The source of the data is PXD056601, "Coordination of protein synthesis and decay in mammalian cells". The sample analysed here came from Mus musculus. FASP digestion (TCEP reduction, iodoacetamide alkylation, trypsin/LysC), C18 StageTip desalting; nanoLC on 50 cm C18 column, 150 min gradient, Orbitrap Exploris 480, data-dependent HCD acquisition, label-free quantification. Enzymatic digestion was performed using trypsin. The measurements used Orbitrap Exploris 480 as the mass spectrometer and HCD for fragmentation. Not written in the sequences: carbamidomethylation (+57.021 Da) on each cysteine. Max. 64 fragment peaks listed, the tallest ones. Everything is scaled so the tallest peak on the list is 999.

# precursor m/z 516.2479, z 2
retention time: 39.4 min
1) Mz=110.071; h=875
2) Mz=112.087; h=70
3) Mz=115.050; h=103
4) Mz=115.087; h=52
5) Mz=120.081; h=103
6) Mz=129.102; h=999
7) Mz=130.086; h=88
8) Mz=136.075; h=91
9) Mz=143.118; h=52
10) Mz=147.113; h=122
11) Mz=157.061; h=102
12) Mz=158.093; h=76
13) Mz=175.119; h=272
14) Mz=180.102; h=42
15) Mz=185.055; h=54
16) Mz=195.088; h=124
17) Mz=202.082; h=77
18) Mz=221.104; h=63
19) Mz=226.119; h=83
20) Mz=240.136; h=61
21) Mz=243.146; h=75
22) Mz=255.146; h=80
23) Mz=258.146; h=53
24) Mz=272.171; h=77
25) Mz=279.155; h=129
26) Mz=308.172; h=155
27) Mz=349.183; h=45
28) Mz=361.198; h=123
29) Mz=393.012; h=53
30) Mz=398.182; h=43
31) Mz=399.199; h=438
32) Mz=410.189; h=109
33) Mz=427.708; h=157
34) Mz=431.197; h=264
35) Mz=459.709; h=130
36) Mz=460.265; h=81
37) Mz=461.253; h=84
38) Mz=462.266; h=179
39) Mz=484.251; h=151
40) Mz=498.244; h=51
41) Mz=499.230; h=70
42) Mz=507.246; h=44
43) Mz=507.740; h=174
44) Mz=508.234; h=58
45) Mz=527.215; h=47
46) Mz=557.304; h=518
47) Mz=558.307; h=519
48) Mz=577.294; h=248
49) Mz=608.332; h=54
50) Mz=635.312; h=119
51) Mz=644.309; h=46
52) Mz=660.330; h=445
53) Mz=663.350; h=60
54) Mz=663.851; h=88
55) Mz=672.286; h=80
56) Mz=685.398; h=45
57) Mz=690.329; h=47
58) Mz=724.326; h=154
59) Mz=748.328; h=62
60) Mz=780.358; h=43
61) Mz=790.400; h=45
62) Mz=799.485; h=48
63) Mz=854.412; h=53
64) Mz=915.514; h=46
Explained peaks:
| m/z | ion |
|---|---|
| 175.12 | y1 +R |
| 349.18 | y3 +SS |
| 462.27 | y4 +L |
| 577.29 | y5 +D |
| 724.33 | y6 +M(ox) |
| 431.20 | y7^2+ +H |
| 459.71 | y8^2+ +G |
| 308.17 | b3 +LGH |
| 158.09 | y1-NH3 |
| 660.33 | y6-CH4SO |
| 399.20 | y7-CH4SO^2+ |
| 854.41 | y8-CH4SO |
| 427.71 | y8-CH4SO^2+ |
| 143.12 | a2 |
| 484.25 | precursor-CH4SO^2+ |
| 507.25 | precursor-H2O^2+ |
| 507.74 | precursor-NH3^2+ |
| 110.07 | Imm-H |
| 112.09 | Imm-R-NH3 |
Shortlist:
  LGHM(ox)DLSSR [99%]
Modified residues: oxidation on M4; Formula: C41H70N14O15S; Theoretical neutral mass: 1030.4866 Da; Error: -5.2 ppm; Intensity explained: 44%; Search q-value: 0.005; Species: Mus musculus; Neutral mass: 1030.481 Da; Order not shown by the fragments: none